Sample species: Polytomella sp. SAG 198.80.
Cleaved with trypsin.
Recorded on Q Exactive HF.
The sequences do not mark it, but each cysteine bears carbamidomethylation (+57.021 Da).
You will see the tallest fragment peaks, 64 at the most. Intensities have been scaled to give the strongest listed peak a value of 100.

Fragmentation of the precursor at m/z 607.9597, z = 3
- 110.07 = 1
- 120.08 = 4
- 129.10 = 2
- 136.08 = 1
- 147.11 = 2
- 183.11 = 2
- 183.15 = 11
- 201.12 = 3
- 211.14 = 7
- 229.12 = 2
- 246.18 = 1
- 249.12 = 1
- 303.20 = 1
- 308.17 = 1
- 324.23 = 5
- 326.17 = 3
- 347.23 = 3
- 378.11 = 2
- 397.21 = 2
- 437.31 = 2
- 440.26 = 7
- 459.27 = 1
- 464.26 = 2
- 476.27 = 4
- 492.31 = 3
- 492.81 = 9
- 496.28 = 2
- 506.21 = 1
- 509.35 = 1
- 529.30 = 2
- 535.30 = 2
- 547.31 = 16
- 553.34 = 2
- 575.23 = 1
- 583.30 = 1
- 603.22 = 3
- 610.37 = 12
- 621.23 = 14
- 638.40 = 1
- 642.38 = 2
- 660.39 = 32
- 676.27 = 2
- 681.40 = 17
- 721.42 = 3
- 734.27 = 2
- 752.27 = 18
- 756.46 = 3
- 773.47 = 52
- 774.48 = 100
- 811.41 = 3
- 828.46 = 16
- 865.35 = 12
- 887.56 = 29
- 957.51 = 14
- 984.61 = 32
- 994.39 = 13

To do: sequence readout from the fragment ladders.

For the precursor at m/z 607.9597 in charge state 3+, the neutral mass is 1820.857 Da.

y ladder, read from the C-terminal end, beginning with water plus a proton (19.018):
y1 147.11: +128.09 = K
y2 246.18: +99.07 = V
y3 303.20: +57.02 = G
y4 440.26: +137.06 = H
y5 553.34: +113.08 = L/I
y6 610.37: +57.03 = G
y7 681.40: +71.03 = A
y8 828.46: +147.06 = F
y9 957.51: +129.05 = E
The last y ion falls 864.35 short of MH+, which corresponds to a stretch of undetermined residues

The b-ion series, read from the N-terminus, with a start of 1.007 (one proton):
b 506.21: +505.20 = a stretch of undetermined residues
b 621.23: +115.02 = D
b 752.27: +131.04 = M
b 865.35: +113.08 = L/I
b 994.39: +129.04 = E

The steps fix {505.20}DMLEFAGLHGVK, where a mass stands for residues that they leave open. Any L could be I.

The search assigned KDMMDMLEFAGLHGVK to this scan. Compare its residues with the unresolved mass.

505.20: KDMM, 505.203 by calculation
The peptide's calculated mass is 1820.862 Da.

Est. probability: 99%
Ions assigned: 110.07 (imm H), 120.08 (imm F), 129.10 (y1-H2O), 147.11 (y1), 246.18 (y2), 303.20 (y3), 308.17 (internal-GLH), 378.11 (internal-DMM), 440.26 (y4), 506.21 (b4), 553.34 (y5), 603.22 (b5-H2O), 610.37 (y6), 621.23 (b5), 681.40 (y7), 734.27 (b6-H2O), 752.27 (b6), 828.46 (y8), 865.35 (b7), 957.51 (y9), 994.39 (b8)